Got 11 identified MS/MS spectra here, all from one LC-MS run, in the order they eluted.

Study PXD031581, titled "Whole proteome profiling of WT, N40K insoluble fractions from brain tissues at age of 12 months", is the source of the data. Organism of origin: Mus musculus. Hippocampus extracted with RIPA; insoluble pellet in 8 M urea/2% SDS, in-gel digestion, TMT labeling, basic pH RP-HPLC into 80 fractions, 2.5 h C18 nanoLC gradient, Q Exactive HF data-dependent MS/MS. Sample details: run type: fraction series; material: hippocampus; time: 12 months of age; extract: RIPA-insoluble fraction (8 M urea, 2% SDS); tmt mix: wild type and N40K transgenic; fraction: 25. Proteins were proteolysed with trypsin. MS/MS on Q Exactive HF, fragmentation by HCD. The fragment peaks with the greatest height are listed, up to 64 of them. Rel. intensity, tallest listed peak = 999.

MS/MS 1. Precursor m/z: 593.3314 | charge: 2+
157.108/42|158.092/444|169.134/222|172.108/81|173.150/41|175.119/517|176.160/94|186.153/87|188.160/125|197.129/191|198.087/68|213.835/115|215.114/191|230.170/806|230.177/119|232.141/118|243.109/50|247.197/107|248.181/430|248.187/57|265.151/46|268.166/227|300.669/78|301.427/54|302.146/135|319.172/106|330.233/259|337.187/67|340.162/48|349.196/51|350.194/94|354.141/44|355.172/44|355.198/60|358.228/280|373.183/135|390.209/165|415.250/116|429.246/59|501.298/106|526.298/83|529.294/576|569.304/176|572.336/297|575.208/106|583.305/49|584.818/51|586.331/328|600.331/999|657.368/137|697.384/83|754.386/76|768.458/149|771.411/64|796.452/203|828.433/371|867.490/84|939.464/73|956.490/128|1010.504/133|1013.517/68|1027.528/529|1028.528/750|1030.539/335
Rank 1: [TMT6plex]-QGNAPVASGR (0.99)
Calculated mass: 1184.6465 Da
Matched intensity: 66%
Protein: DnaJ homolog subfamily C member 14 (Dnajc14, Q921R4)
Annotated peaks: y1 (175.119) | y2 (232.141) | y3 (319.172) | y4 (390.209) | y6 (586.331) | y7 (657.368) | y8 (771.411) | y9 (828.433) | b1 (358.228) | b2 (415.250) | b3 (529.294) | b4 (600.331) | b5 (697.384) | b6 (796.452) | b7 (867.490) | y1-H2O (157.108) | y1-NH3 (158.092) | y2-NH3 (215.114) | y3-NH3 (302.146) | y4-NH3 (373.183) | y6-NH3 (569.304) | y8-NH3 (754.386) | b4-NH3 (583.305) | a1 (330.233) | a3 (501.298) | a4 (572.336) | a6 (768.458) | p-NH3++ (584.818) | int PV-CO (169.134) | int PV (197.129) | int GNA (243.109) | int APV (268.166) | int GNAP (340.162) | int PVAS (355.198) | cleaved tag (230.170)

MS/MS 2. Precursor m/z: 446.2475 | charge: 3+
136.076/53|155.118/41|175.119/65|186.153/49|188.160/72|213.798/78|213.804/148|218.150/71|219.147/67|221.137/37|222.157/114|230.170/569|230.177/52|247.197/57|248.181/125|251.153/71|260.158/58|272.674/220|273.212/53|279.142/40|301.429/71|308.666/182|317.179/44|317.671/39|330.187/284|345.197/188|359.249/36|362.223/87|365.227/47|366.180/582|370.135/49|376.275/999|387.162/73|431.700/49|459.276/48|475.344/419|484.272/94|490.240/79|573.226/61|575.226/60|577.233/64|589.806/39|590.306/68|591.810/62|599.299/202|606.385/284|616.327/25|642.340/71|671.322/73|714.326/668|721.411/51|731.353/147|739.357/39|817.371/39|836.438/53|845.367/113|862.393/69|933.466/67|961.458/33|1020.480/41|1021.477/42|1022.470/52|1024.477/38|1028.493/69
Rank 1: [TMT6plex]-DRDDMVK[TMT6plex] (0.99)
Calculated mass: 1335.7222 Da
Matched intensity: 63%
Protein: Calcium-transporting ATPase (Atp2b3, Q0VF55)
Annotated peaks: y1 (376.275) | y2 (475.344) | y3 (606.385) | y4 (721.411) | y5 (836.438) | b1 (345.197) | b2++ (251.153) | b3 (616.327) | b3++ (308.666) | b4 (731.353) | b4++ (366.180) | b5 (862.393) | b5++ (431.700) | b6 (961.458) | y1-NH3 (359.249) | b2-NH3 (484.272) | b3-NH3 (599.299) | b4-NH3 (714.326) | b5-NH3 (845.367) | a6 (933.466) | int RDD (387.162) | cleaved tag (230.170)

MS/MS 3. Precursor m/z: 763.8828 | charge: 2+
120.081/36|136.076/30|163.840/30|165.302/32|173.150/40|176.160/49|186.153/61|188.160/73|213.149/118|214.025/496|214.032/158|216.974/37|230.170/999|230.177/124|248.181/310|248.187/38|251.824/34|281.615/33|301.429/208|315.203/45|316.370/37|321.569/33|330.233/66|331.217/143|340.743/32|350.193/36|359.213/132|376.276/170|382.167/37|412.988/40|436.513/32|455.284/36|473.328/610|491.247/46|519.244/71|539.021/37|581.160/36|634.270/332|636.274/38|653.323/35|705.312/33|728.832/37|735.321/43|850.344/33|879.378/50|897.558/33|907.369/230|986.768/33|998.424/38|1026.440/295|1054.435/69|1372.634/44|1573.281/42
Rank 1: [TMT6plex]-EC[Carbamidomethyl]DESGFPK[TMT6plex] (0.99)
Calculated mass: 1525.7488 Da
Matched intensity: 53%
Protein: VPS35 endosomal protein-sorting factor-like (Vps35l, Q8BWQ6)
Annotated peaks: y1 (376.276) | y2 (473.328) | b1 (359.213) | b2 (519.244) | b3 (634.270) | b5 (850.344) | b6 (907.369) | b7 (1054.435) | a1 (331.217) | a2 (491.247) | a7 (1026.440) | Imm-F (120.081) | cleaved tag (230.170)

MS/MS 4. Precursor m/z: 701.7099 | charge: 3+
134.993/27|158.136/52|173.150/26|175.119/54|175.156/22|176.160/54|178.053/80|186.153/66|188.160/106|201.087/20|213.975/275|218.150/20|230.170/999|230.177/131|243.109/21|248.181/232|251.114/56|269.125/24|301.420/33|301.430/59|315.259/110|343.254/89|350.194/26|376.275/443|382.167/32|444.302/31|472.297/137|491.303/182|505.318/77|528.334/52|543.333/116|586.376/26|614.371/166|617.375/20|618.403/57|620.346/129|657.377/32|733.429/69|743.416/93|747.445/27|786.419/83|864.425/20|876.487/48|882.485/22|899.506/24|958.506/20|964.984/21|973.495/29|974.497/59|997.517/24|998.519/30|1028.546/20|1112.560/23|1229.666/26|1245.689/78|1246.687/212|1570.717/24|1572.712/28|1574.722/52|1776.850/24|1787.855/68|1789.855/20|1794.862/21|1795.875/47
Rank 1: [TMT6plex]-LEAAERDNQNLEDK[TMT6plex] (0.99)
Calculated mass: 2102.1010 Da
Matched intensity: 52%
Protein: Homer protein homolog 2 (Homer2, Q9QWW1)
Annotated peaks: y1 (376.275) | y2 (491.303) | y3 (620.346) | y4 (733.429) | b1 (343.254) | b2 (472.297) | b3 (543.333) | b4 (614.371) | b5 (743.416) | b6 (899.506) | b13++ (864.425) | y6-NH3 (958.506) | b6-NH3 (882.485) | b7-NH3 (997.517) | a1 (315.259) | a2 (444.302) | a4 (586.376) | cleaved tag (230.170) | b7-NH3 M+1 (998.519)

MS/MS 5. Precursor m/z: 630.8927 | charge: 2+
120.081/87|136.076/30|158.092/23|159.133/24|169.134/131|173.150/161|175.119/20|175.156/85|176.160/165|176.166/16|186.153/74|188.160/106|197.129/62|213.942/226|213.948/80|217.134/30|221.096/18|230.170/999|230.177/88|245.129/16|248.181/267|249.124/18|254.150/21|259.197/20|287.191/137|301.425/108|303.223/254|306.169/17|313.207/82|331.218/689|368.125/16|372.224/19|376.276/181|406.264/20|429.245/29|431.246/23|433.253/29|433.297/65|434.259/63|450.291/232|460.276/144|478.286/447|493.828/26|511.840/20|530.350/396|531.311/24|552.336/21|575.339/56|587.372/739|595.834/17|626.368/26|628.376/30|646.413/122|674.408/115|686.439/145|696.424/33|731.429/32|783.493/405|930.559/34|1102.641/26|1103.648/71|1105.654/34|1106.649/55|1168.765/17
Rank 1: [TMT6plex]-TFPVGPGK[TMT6plex] (0.99)
Calculated mass: 1259.7644 Da
Matched intensity: 70%
Protein: PH and SEC7 domain-containing protein 3 (Psd3, Q2PFD7)
Annotated peaks: y1 (376.276) | y2 (433.297) | y3 (530.350) | y4 (587.372) | y5 (686.439) | y6 (783.493) | y7 (930.559) | b1 (331.218) | b2 (478.286) | b3 (575.339) | b4 (674.408) | b5 (731.429) | b2-H2O (460.276) | a1 (303.223) | a2 (450.291) | a4 (646.413) | int PV-CO (169.134) | int PV (197.129) | int FP-CO (217.134) | int FP (245.129) | int PVG (254.150) | Imm-F (120.081) | cleaved tag (230.170)

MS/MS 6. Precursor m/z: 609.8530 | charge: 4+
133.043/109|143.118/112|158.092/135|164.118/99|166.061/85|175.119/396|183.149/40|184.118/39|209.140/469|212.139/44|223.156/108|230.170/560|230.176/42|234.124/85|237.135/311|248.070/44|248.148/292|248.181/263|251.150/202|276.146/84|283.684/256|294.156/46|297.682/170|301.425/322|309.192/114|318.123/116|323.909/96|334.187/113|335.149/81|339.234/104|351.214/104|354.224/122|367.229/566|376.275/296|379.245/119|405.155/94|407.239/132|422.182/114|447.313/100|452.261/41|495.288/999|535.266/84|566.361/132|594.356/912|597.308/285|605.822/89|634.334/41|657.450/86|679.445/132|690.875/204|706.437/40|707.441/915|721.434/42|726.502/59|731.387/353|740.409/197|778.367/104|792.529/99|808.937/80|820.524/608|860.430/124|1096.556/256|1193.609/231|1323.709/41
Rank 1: [TMT6plex]-HQVLLHVGLPPREPVLSC[Carbamidomethyl]R (0.99)
Calculated mass: 2435.3786 Da
Matched intensity: 79%
Protein: Ciliary neurotrophic factor receptor subunit alpha (Cntfr, O88507)
Annotated peaks: y1 (175.119) | y2 (335.149) | y3 (422.182) | y4 (535.266) | y5 (634.334) | y6 (731.387) | y7 (860.430) | y10++ (605.822) | y11 (1323.709) | y12++ (690.875) | y13++ (740.409) | y14++ (808.937) | b1 (367.229) | b1++ (184.118) | b2 (495.288) | b2++ (248.148) | b3 (594.356) | b3++ (297.682) | b4 (707.441) | b4++ (354.224) | b5 (820.524) | y1-NH3 (158.092) | y2-NH3 (318.123) | y3-NH3 (405.155) | y9-NH3 (1096.556) | y10-NH3 (1193.609) | y10-NH3++ (597.308) | a1 (339.234) | a3 (566.361) | a4 (679.445) | a5 (792.529) | int HV-CO (209.140) | int LH-CO (223.156) | int HV (237.135) | int SC[Carbamidomethyl] (248.070) | int LH (251.150) | int HVG (294.156) | int PPR (351.214) | int LHVG (407.239) | Imm-C(cam) (133.043) | cleaved tag (230.170)

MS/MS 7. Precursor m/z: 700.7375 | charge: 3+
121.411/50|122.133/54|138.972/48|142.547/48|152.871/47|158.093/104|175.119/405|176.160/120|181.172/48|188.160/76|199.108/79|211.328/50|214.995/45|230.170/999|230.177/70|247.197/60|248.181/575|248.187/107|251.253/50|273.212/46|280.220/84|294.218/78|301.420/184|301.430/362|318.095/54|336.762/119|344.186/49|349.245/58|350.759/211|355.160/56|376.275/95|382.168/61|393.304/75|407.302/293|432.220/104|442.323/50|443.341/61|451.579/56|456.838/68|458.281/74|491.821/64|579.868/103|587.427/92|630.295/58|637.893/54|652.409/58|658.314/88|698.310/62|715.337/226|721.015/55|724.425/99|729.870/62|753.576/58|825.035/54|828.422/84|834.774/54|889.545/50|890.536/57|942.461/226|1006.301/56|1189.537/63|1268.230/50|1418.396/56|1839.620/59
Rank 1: [TMT6plex]-K[TMT6plex]LIVMDNLGPEQER (0.99)
Calculated mass: 2099.1815 Da
Matched intensity: 45%
Protein: Signal-induced proliferation-associated 1-like protein 3 (Sipa1l3, G3X9J0)
Annotated peaks: y1 (175.119) | y3 (432.220) | y5 (658.314) | y6 (715.337) | y7 (828.422) | y8 (942.461) | b1 (587.427) | b1++ (294.218) | b2++ (350.759) | b3++ (407.302) | b4++ (456.838) | b6++ (579.868) | y1-NH3 (158.093) | y6-NH3 (698.310) | int PEQ (355.160) | cleaved tag (230.170)

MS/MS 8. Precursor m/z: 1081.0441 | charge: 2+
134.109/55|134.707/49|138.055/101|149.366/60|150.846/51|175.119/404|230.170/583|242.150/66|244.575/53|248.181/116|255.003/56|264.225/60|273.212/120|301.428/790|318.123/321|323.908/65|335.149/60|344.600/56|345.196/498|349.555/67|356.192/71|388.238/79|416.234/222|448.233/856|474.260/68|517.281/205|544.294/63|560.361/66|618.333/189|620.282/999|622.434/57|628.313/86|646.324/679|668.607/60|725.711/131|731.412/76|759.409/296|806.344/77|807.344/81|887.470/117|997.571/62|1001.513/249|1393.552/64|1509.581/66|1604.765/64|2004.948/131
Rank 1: [TMT6plex]-DATEIQNIQIADGDIC[Carbamidomethyl]R (0.99)
Calculated mass: 2160.0684 Da
Matched intensity: 70%
Protein: Vacuolar protein sorting-associated protein 26C (Vps26c, O35075)
Annotated peaks: y1 (175.119) | y2 (335.149) | y3 (448.233) | y5 (620.282) | y7 (806.344) | b1 (345.196) | b2 (416.234) | b3 (517.281) | b4 (646.324) | b5 (759.409) | b6 (887.470) | b7 (1001.513) | y2-NH3 (318.123) | b4-H2O (628.313) | a2 (388.238) | a4 (618.333) | a5 (731.412) | int IQ (242.150) | int IQN (356.192) | cleaved tag (230.170)

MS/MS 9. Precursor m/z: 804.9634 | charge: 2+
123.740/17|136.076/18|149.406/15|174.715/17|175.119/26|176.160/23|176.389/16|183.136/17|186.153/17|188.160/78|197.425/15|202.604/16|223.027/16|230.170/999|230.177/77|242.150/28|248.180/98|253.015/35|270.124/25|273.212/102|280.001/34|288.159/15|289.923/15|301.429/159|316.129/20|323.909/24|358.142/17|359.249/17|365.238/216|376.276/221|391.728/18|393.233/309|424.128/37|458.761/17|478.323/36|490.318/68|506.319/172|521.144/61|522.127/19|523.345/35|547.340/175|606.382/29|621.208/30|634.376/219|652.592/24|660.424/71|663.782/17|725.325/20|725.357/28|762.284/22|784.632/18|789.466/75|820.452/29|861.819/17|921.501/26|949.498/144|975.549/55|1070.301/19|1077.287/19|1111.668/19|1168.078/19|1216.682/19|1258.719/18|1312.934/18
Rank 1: [TMT6plex]-YLQWEIGNK[TMT6plex] (0.99)
Calculated mass: 1607.9077 Da
Matched intensity: 69%
Protein: tRNA methyltransferase 10 homolog C (Trmt10c, Q3UFY8)
Annotated peaks: y1 (376.276) | y2 (490.318) | y3 (547.340) | y4 (660.424) | y5 (789.466) | y6 (975.549) | y8 (1216.682) | b1 (393.233) | b2 (506.319) | b3 (634.376) | b4 (820.452) | b5 (949.498) | y1-NH3 (359.249) | a1 (365.238) | a2 (478.323) | a3 (606.382) | a5 (921.501) | int LQ (242.150) | int WE (316.129) | Imm-Y (136.076) | cleaved tag (230.170)

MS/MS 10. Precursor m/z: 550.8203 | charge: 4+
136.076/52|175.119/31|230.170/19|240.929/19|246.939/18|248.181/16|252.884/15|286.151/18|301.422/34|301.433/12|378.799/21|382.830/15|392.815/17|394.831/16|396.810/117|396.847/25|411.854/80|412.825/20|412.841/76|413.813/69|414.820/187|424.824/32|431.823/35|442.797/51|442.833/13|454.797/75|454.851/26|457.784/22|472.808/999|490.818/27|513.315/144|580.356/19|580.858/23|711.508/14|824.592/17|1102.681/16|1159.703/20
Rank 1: [TMT6plex]-RVLLIYDGIHYDPLQR (0.90)
Calculated mass: 2199.2367 Da
Matched intensity: 16%
Protein: Ubiquitin thioesterase OTU1 (Yod1, Q8CB27)
Annotated peaks: y1 (175.119) | y4 (513.315) | b4 (711.508) | b5 (824.592) | b7 (1102.681) | b8 (1159.703) | b8++ (580.356) | y2-NH3 (286.151) | Imm-Y (136.076) | cleaved tag (230.170) | b8++ M+1 (580.858)

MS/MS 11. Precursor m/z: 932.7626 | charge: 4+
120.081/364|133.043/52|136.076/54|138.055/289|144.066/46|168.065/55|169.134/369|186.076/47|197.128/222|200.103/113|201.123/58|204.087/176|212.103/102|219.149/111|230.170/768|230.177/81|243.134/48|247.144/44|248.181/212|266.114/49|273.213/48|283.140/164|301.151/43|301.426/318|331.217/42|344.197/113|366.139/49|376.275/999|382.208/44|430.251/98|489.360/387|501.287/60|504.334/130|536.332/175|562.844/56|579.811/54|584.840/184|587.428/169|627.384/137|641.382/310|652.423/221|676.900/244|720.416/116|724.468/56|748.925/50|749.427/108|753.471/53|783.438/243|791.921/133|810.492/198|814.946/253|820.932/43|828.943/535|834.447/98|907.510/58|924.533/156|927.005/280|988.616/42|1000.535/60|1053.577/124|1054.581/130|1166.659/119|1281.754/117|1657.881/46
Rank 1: [TMT6plex]-K[TMT6plex]PTGEM[Oxidation]NIASGC[Carbamidomethyl]PVFVAQTVLENGTYIK[TMT6plex] (0.90)
Calculated mass: 3726.9933 Da
Matched intensity: 44%
Protein: TNF receptor-associated factor 3 (Traf3, Q60803)
Annotated peaks: y1 (376.275) | y2 (489.360) | y3 (652.423) | y4 (753.471) | y5 (810.492) | y6 (924.533) | y7 (1053.577) | y8 (1166.659) | y12++ (783.438) | b1 (587.428) | y6-NH3 (907.510) | b8-CH4SO (1281.754) | int AQT-H2O (283.140) | int AQT (301.151) | int PVF (344.197) | Imm-F (120.081) | Imm-C(cam) (133.043) | Imm-Y (136.076) | cleaved tag (230.170) | y7 M+1 (1054.581)